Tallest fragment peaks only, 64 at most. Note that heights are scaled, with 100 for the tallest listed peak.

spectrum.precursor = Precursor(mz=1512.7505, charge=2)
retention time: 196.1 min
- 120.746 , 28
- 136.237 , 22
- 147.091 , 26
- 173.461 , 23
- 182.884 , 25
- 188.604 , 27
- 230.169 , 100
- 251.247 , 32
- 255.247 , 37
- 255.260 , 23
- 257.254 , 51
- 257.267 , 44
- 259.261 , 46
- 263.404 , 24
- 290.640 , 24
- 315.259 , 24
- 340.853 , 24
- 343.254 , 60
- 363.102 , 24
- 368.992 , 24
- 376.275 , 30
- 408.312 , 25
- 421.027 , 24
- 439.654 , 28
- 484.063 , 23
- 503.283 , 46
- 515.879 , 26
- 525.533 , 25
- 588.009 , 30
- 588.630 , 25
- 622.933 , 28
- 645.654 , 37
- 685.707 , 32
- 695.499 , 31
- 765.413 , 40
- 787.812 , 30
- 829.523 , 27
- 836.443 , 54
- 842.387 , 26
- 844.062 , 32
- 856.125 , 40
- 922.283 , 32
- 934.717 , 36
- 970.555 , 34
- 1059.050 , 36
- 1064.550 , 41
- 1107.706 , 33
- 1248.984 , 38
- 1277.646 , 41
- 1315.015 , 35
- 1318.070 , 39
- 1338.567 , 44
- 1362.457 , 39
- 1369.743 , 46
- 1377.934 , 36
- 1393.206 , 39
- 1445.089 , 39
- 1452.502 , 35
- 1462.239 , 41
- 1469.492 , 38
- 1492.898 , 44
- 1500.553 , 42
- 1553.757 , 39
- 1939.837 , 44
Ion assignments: 376.275 (y1+), 343.254 (b1+), 503.283 (b2+), 765.413 (b4+), 836.443 (b5+), 1064.550 (b7+), 315.259 (a1+), 230.169 (intact tag)
Call: [TMT6plex]-LC[Carbamidomethyl]YVALDFEQEMSTAASSSSLEK[TMT6plex] [high]
Molecular formula: C125[13C]8H212N28[15N]2O45S2
Precursor mass error: -0.3 ppm
Share of listed intensity explained: 18%
Bonds covered: 6 of 22
Neutral mass: 3023.486 Da
Residues whose order the peaks leave open: Y3-V4, L6-D7, F8-E22

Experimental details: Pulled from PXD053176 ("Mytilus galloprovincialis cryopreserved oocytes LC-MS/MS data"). The sample was sourced from Mytilus galloprovincialis. Recorded for this sample: material: oocytes; multiplexed conditions: seawater control, DMSO 1.5 M, ethylene glycol 1.5 M, each cryoprotectant with flash freezing or monitored slow freezing; fraction: 5. The digesting enzyme was trypsin. Measured on LTQ Orbitrap Elite.